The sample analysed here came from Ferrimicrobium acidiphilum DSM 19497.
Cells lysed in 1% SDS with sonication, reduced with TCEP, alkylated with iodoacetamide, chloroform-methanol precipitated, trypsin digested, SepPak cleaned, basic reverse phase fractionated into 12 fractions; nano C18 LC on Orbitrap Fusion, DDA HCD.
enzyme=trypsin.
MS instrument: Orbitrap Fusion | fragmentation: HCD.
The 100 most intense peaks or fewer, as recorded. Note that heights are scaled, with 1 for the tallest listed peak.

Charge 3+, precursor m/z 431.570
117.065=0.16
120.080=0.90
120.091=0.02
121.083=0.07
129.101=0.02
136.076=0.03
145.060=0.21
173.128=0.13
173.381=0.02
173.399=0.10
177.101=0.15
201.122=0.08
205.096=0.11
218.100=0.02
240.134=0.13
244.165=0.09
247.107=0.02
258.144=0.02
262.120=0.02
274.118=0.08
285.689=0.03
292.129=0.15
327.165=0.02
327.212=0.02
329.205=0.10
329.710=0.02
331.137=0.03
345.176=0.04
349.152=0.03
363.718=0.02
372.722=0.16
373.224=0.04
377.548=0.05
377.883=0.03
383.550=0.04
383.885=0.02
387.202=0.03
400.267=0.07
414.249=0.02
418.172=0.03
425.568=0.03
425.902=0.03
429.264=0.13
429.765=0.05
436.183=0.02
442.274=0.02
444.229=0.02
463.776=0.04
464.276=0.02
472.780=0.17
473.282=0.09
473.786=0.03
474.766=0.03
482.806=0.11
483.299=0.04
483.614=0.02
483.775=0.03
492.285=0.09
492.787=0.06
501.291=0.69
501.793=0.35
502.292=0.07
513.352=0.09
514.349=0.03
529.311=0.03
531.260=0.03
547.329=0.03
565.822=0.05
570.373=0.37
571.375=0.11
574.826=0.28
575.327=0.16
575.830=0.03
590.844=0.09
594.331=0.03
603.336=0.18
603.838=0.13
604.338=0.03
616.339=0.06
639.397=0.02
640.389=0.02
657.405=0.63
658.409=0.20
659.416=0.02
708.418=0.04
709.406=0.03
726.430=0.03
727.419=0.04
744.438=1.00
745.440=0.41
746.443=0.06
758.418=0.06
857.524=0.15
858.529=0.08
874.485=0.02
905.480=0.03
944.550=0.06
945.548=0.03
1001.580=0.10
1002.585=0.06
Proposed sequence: SGFGSLSSGLRPK
Confidence: 99%
Modifications: none; Chemical formula: C56H93N17O18; Share of listed intensity explained: 90%; Backbone bonds with an ion: 11 of 12; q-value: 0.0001; Source protein: D-alanine--D-alanine ligase (ddl, A0A0D8FRK4); Protein's organism: Ferrimicrobium acidiphilum; Neutral mass: 1291.688 Da; Order not fixed by the main ion series: P12-K13
Fragment matches: a2 at 117.065, imm. F at 120.080, imm. F iso1 at 121.083, y1-18 at 129.101, b2 at 145.060, int SL-28 at 173.128, int GF-28 at 177.101, int SL at 201.122, int GF at 205.096, int GSL-18 at 240.134, y2 at 244.165, int GSL at 258.144, int GFG at 262.120, b3-18 at 274.118, y5^2+ at 285.689, b3 at 292.129, int GLR at 327.212, y6^2+ at 329.205, b4-18 at 331.137, int GSLS at 345.176, b4 at 349.152, y7-18^2+ at 363.718, y7^2+ at 372.722, y7^2+ iso1 at 373.224, y11^3+ at 383.550, y11^3+ iso1 at 383.885, y3 at 400.267, int SGLR at 414.249, b5-18 at 418.172, precursor-18^3+ at 425.568, precursor-18^3+ iso1 at 425.902, y8^2+ at 429.264, y8^2+ iso1 at 429.765, b5 at 436.183, y9-18^2+ at 463.776, y9-18^2+ iso1 at 464.276, y9^2+ at 472.780, y9^2+ iso1 at 473.282, y9^2+ iso2 at 473.786, y10-18^2+ at 492.285, y10-18^2+ iso1 at 492.787, y10^2+ at 501.291, y10^2+ iso1 at 501.793, y10^2+ iso2 at 502.292, y4 at 513.352, b6-18 at 531.260, y11-18^2+ at 565.822, y5 at 570.373, y5 iso1 at 571.375, y11^2+ at 574.826, y11^2+ iso1 at 575.327, y11^2+ iso2 at 575.830, y12-18^2+ at 594.331, y12^2+ at 603.336, y12^2+ iso1 at 603.838, y12^2+ iso2 at 604.338, y6-18 at 639.397, y6 at 657.405, y6 iso1 at 658.409, y6 iso2 at 659.416, y7-18 at 726.430, y7-17 at 727.419, y7 at 744.438, y7 iso1 at 745.440, y7 iso2 at 746.443, y8 at 857.524, y8 iso1 at 858.529, y9 at 944.550, y9 iso1 at 945.548, y10 at 1001.580, y10 iso1 at 1002.585